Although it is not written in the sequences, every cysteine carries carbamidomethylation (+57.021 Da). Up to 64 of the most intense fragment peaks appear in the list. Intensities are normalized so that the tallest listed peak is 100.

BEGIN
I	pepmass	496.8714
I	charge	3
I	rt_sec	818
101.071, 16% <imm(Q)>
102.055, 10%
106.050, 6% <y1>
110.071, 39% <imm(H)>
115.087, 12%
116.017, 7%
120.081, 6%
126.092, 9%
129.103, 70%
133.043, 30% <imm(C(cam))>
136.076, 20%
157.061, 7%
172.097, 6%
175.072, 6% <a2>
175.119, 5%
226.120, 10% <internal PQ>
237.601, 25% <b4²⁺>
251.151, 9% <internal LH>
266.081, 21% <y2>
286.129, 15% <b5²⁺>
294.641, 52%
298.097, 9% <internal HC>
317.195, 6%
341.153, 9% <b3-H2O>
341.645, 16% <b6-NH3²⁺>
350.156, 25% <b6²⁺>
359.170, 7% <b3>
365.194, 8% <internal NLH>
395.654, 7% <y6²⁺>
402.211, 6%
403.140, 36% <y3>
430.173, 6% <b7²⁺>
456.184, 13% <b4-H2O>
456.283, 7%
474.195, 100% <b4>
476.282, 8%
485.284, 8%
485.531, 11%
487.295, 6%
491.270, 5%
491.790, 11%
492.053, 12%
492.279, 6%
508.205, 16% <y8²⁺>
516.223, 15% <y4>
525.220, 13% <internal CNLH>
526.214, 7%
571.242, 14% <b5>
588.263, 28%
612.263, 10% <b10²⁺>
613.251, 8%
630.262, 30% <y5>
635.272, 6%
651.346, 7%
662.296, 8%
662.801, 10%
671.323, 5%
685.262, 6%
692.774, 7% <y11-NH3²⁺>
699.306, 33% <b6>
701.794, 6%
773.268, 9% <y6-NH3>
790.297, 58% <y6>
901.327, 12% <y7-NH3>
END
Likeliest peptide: SDRDPQCNLHCS
Posterior probability: 99%
Molecular formula: C56H89N21O23S2
Theoretical neutral mass: 1487.5882 Da
Mass error: +2.8 ppm
Explained intensity: 62%
Cleavages seen: 9 of 11
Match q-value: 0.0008
Species: Homo sapiens
Measured neutral mass: 1487.592 Da
Order taken from the database: S1-R3

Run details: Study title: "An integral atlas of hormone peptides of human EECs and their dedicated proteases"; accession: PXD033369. The sample was obtained from Homo sapiens. The sample: genotype: wild type. Keep in mind that nobody digested this sample with a protease before measuring it. For these measurements the instrument was Orbitrap Exploris 480.